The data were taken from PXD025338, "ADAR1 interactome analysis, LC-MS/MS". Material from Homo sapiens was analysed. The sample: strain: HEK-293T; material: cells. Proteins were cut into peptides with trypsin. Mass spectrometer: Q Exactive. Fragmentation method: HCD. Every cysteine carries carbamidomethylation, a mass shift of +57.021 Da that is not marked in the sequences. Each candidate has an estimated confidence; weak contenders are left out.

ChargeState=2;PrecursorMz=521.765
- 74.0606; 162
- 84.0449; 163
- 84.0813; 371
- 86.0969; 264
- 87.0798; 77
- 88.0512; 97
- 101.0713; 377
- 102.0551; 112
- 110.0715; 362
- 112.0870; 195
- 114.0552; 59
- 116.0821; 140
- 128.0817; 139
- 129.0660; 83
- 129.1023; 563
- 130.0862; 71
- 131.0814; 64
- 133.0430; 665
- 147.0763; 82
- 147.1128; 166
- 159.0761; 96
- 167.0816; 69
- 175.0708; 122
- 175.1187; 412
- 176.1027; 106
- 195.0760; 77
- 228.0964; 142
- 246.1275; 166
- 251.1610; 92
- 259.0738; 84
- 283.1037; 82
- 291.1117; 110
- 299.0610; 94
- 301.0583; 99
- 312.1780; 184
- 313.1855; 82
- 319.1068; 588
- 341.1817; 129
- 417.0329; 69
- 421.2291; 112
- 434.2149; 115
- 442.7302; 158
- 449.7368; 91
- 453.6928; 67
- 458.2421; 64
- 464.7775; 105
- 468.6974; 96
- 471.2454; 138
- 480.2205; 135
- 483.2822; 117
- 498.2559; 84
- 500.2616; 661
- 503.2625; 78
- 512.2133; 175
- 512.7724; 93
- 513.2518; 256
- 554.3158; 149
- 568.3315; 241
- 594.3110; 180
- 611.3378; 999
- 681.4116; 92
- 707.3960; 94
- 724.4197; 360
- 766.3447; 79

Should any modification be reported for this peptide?
Yes. The peptide carries the following: carbamylation on K7.

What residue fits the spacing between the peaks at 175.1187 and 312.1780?
With a residue mass of 137.0589, histidine (H) matches the gap of 137.0593.

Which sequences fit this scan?
TGCIGAK[Carbamyl]HR
Match probability: 0.90

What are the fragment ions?
611.3378 (y5), 133.0430 (imm(C(cam))), 319.1068 (b3), 175.1187 (y1), 101.0713 (internal-GA-CO), 110.0715 (imm(H)), 724.4197 (y6), 86.0969 (imm(L/I)), 513.2518 (prec-NH3²⁺), 112.0870 (imm(R-NH3)), 312.1780 (y2), 594.3110 (y5-NH3), 74.0606 (a1), 442.7302 (y7²⁺), 554.3158 (y4), 471.2454 (y8²⁺), 483.2822 (y3), 434.2149 (y7-NH3²⁺), 291.1117 (a3), 159.0761 (b2), 707.3960 (y6-NH3), 129.0660 (internal-GA), 131.0814 (a2)

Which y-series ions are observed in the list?
y1, y2, y3, y4, y5, y6, y7 and y8.